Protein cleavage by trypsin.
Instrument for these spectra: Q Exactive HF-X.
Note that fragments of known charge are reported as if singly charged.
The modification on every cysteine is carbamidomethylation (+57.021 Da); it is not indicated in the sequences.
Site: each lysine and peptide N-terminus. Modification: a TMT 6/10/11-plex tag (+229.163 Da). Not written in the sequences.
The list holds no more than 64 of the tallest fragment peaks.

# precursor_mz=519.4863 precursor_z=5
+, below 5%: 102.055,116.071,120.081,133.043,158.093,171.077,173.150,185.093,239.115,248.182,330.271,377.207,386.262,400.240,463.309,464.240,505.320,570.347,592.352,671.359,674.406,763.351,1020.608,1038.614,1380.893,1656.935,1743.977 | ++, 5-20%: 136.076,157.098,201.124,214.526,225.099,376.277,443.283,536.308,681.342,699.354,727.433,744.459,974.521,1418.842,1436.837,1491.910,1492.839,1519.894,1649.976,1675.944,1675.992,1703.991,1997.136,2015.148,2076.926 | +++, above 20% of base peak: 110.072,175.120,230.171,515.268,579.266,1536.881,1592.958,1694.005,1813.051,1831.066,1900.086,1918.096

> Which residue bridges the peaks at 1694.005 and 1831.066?
They sit 137.061 apart, and that matches histidine (H) (residue mass 137.059).

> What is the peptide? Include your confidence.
{"M(+15.99)SDPSHTTNKLYPKDR": "99%"}

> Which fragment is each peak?
1694.005 [y10] | 515.268 [b3-CH4SO] | 110.072 [H immonium] | 1831.066 [y11] | 175.120 [y1] | 1813.051 [y11-H2O] | 230.171 [intact tag] | 1592.958 [y9] | 579.266 [b3] | 1918.096 [y12] | 1900.086 [y12-H2O] | 136.076 [Y immonium] | 699.354 [b5-CH4SO] | 744.459 [y4] | 2015.148 [y13] | 225.099 [internal SH] | 1997.136 [y13-H2O] | 1491.910 [y8] | 1675.992 [y10-H2O] | 157.098 [internal PS-CO] | 727.433 [y4-NH3] | 763.351 [b5] | 239.115 [internal HT] | 377.207 [b1] | 570.347 [internal PKD] | 185.093 [internal PS] | 1020.608 [y6] | 158.093 [y1-NH3] | 464.240 [b2] | 400.240 [b2-CH4SO] | 674.406 [internal TTNK]

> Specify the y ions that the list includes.
y1, y4, y6, y8, y9, y10, y11, y12 and y13.

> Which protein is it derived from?
Nucleosome-remodeling factor subunit BPTF (BPTF, Q12830), residues 1276 to 1291.

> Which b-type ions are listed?
b1, b2, b3 and b5.